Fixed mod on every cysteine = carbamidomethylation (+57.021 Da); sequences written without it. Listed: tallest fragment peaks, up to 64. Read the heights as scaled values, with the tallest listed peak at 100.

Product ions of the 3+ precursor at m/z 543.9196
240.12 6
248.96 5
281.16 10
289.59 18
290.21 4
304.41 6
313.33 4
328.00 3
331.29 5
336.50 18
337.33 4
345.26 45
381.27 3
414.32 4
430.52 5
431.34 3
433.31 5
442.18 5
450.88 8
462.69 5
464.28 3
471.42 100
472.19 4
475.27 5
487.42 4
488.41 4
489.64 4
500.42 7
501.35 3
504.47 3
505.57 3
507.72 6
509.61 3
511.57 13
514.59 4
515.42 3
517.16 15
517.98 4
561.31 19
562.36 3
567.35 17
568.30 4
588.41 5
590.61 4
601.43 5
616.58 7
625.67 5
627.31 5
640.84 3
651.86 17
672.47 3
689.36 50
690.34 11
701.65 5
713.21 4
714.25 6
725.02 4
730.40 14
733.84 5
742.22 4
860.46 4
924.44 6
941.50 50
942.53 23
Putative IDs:
1. M[Oxidation]REQQPNYWSFK | 0.99
Mods: oxidation on M1 | Calculated monoisotopic mass: 1628.7406 Da | Error: -2.2 ppm | Intensity explained: 57% | Bonds covered: 6 of 11 | Precursor neutral mass: 1628.737 Da
Assignments:
y3 381.27
y4 567.35
y5 730.40
y7 941.50
y7^2 471.42
b3 433.31
b4 561.31
b4^2 281.16
b5 689.36
b5^2 345.26
b7^2 450.88
b4 13C 562.36
y4 13C 568.30
b5 13C 690.34
y7 13C 942.53

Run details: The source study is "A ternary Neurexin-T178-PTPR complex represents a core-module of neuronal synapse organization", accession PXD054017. Organisms in this study: Mus musculus and Rattus norvegicus. Proteins were proteolysed with trypsin. Dissociation method: CID. Fragment m/z values are accurate only to about 0.5.